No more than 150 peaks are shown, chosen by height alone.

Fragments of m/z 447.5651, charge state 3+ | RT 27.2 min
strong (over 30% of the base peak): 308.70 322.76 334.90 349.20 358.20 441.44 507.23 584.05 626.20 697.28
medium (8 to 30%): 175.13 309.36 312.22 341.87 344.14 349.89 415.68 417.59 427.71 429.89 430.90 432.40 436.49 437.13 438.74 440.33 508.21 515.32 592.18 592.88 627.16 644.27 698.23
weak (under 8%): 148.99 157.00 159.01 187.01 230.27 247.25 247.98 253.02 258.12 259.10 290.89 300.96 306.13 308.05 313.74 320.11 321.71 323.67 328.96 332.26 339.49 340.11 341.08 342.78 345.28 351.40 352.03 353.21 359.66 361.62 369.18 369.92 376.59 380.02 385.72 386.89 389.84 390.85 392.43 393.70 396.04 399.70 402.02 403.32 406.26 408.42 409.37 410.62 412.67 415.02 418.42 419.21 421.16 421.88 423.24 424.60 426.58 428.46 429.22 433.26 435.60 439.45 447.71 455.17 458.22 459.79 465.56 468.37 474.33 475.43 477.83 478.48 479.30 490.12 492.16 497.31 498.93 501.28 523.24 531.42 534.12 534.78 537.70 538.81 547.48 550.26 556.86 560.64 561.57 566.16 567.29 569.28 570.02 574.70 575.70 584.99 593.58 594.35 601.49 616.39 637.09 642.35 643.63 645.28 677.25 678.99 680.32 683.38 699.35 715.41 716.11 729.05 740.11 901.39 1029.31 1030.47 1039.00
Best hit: (+229.16)-NYHAWQHR 99%
PTMs: a TMT 6/10/11-plex tag on the N-terminus | Calculated monoisotopic mass: 1339.6737 Da | Error: -0.2 ppm | Bond coverage: 7 of 7 | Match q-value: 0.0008 | Observed mass: 1339.673 Da | Order taken from the database: none
Peaks accounted for: imm W (159.01), y1 (175.13), y2 (312.22), b3²⁺ (322.76), b1 (344.14), y5²⁺ (349.20), b4²⁺ (358.20), y6²⁺ (417.59), y3 (440.33), precursor-H2O³⁺ (441.44), a2 (479.30), b2 (507.23), b2 isotope (508.21), b6²⁺ (515.32), b7²⁺ (584.05), y4 (626.20), y4 isotope (627.16), b3 (644.27), b3 isotope (645.28), y5 (697.28), y5 isotope (698.23), b4 (715.41)

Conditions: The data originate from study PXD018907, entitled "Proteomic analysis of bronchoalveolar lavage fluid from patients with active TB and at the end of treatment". The sample analysed here came from Homo sapiens. Proteins were cut into peptides with trypsin. Spectra from Orbitrap Fusion Lumos, fragmentation method CID. MS2 resolution: low (0.5 m/z tolerance).